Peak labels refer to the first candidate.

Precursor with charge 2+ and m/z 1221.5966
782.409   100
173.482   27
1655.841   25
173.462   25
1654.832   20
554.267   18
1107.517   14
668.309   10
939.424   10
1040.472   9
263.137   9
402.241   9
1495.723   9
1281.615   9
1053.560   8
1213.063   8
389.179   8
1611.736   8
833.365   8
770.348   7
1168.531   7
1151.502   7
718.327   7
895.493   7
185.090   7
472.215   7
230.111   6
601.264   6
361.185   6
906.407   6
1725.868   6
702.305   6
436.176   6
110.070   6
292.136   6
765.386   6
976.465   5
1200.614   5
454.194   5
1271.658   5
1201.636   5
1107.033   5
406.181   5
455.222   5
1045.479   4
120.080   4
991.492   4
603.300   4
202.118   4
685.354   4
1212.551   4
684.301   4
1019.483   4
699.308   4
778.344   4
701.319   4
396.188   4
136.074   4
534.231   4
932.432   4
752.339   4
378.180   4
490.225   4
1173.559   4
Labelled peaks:
mz,ion
120.080,imm. F
136.074,imm. Y
396.188,int TFF
402.241,y3
455.222,int PTNAA
685.354,y6
699.308,b6-H2O
765.386,y7-NH3
770.348,b7-H2O
782.409,y7
895.493,y8
1053.560,y10
1200.614,y11
1271.658,y12
1654.832,y16
1655.841,y16 iso1
1725.868,y17
Rank 1: GTYTFFAPTNAAFSAIPPADLNR (fairly high, 90%)
Intensity explained: 40%
Bonds covered: 9 of 22
Measured neutral mass: 2441.179 Da
Order not shown by the fragments: G1-F6, P8-A11, S14-A15, P18-D20, L21-R23

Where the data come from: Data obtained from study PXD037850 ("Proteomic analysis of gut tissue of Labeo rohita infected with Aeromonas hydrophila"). The sample was taken from Labeo rohita. Protease used: trypsin. Tandem mass spectra were obtained on Orbitrap Fusion by means of HCD fragmentation.